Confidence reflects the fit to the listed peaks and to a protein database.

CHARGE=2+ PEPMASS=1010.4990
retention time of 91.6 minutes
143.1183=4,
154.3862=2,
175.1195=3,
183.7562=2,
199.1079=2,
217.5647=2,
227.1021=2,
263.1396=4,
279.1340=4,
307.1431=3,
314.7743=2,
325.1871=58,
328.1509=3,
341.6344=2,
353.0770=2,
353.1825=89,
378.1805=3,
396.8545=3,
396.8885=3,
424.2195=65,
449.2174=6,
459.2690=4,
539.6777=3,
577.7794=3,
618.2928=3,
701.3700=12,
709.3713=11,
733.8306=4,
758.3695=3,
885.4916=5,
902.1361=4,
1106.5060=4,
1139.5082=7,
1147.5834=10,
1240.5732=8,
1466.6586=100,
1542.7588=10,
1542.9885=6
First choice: QAGIAIPETWEDFLAAC(cam)K 90%
Modified residues: carbamidomethylation on C17; Molecular formula: C91H138N22O28S; Bonds covered: 7 of 17; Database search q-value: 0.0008; From protein: Probable sugar-binding periplasmic protein (FUT82_15225, A0A0B7GUY2); Residues: 155-172; Neutral mass: 2018.983 Da
Peak labels:
199.1079: int. PE-CO
227.1021: int. PE
307.1431: y2
328.1509: int. PET
353.1825: b4-NH3
378.1805: y3
424.2195: b5-NH3
449.2174: y4
709.3713: y6
733.8306: y12(2+)
1139.5082: y9
1240.5732: y10
1466.6586: y12

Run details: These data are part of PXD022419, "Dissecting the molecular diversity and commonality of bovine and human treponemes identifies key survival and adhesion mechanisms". Conditions of this sample: organism: Treponema phagedenis; material: cell pellet. Enzymatic digestion was performed using trypsin. Data acquired on Q Exactive.